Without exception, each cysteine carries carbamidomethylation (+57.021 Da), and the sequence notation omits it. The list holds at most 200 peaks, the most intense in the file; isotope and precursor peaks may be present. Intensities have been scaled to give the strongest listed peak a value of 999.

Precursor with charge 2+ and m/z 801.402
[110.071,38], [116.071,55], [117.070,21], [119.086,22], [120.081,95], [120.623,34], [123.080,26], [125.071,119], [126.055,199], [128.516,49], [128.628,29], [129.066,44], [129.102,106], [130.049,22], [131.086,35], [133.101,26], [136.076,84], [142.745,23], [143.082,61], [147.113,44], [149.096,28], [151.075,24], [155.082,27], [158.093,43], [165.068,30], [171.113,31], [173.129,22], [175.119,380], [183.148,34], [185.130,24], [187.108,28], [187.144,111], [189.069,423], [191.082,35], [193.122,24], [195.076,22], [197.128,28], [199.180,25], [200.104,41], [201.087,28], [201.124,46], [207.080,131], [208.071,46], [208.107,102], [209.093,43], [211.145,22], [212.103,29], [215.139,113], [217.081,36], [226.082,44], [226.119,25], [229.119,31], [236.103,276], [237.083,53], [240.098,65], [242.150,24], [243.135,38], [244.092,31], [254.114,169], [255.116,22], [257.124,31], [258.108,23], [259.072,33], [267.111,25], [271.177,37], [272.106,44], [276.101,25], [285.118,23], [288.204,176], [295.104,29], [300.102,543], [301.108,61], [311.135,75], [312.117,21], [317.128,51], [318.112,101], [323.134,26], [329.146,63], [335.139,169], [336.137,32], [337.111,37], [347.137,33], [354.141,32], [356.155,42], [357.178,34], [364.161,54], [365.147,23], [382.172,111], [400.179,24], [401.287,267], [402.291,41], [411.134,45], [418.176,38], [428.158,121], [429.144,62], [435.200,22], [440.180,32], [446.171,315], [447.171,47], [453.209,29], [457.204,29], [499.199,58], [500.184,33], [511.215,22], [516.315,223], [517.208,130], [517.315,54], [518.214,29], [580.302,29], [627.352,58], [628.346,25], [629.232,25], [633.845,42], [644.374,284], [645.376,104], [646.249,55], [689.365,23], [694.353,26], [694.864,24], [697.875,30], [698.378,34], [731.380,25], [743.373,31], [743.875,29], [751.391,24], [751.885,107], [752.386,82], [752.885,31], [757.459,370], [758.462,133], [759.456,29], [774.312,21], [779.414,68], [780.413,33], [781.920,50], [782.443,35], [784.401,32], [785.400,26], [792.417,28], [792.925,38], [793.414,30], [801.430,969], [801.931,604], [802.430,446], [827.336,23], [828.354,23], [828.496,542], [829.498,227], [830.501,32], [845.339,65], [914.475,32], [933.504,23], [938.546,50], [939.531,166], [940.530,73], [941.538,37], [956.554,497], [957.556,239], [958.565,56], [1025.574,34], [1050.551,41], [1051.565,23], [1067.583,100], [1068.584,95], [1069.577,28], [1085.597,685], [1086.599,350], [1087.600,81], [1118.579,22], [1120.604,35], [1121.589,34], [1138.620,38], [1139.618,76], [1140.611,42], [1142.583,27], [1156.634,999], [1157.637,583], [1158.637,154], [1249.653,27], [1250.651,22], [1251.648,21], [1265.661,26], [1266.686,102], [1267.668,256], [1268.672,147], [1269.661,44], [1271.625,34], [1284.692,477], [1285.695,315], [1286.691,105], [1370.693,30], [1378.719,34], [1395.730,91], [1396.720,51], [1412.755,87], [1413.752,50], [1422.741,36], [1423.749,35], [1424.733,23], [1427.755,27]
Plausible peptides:
1. [+42.0106]-M[+15.9949]QQAEQALQDILR	fairly confident
Modified residues: acetylation on the N-terminus and oxidation on M1; Chemical formula: C66H112N20O24S; Share of listed intensity explained: 61%; Backbone bonds with an ion: 12 of 12; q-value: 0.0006; From protein: Laminin subunit gamma-2 (LAMC2, Q13753); Measured neutral mass: 1600.789 Da; Order not shown by the fragments: none
Fragment annotation:
- 175.12: y1
- 288.20: y2
- 401.29: y3
- 516.32: y4
- 644.37: y5
- 757.46: y6
- 828.50: y7
- 956.55: y8
- 1085.60: y9
- 1156.63: y10
- 1284.69: y11
- 1412.76: y12
- 318.11: b2
- 446.17: b3
- 517.21: b4
- 646.25: b5
- 774.31: b6
- 845.34: b7
- 158.09: y1-NH3
- 271.18: y2-NH3
- 627.35: y5-NH3
- 938.55: y8-H2O
- 939.53: y8-NH3
- 1067.58: y9-H2O
- 1138.62: y10-H2O
- 1139.62: y10-NH3
- 1266.69: y11-H2O
- 1267.67: y11-NH3
- 633.85: y11-H2O^2
- 1395.73: y12-NH3
- 697.88: y12-H2O^2
- 254.11: b2-CH4SO
- 300.10: b2-H2O
- 382.17: b3-CH4SO
- 428.16: b3-H2O
- 429.14: b3-NH3
- 453.21: b4-CH4SO
- 499.20: b4-H2O
- 500.18: b4-NH3
- 827.34: b7-H2O
- 418.18: a3
- 185.13: internal AL
- 200.10: internal QA
- 201.09: internal AE
- 201.12: internal DI-CO
- 229.12: internal DI
- 240.10: internal EQ-H2O
- 242.15: internal LQ
- 244.09: internal QD
- 257.12: internal QQ
- 258.11: internal EQ
- 311.14: internal QAE-H2O
- 329.15: internal QAE
- 357.18: internal LQD
- 457.20: internal QQAE
- 255.12: b2-CH4SO iso1
- 301.11: b2-H2O iso1
- 402.29: y3 iso1
- 447.17: b3 iso1
- 517.32: y4 iso1
- 518.21: b4 iso1
- 645.38: y5 iso1
- 698.38: y12-H2O^2 iso1
- 758.46: y6 iso1
- 829.50: y7 iso1
- 830.50: y7 iso2
- 940.53: y8-NH3 iso1
- 941.54: y8-NH3 iso2
- 957.56: y8 iso1
- 958.57: y8 iso2
- 1068.58: y9-H2O iso1
- 1086.60: y9 iso1
- 1087.60: y9 iso2
- 1140.61: y10-NH3 iso1
- 1157.64: y10 iso1
- 1158.64: y10 iso2
- 1268.67: y11-NH3 iso1
- 1285.70: y11 iso1
- 1286.69: y11 iso2
- 1413.75: y12 iso1

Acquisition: The sample was obtained from Homo sapiens. Experimental condition: material: integrin adhesion complexes from keratinocytes; time: 72 h culture; extract: DTBP-crosslinked integrin adhesion complex isolation, in-gel trypsin digestion. Protein cleavage by trypsin. The instrument in this experiment was Q Exactive HF.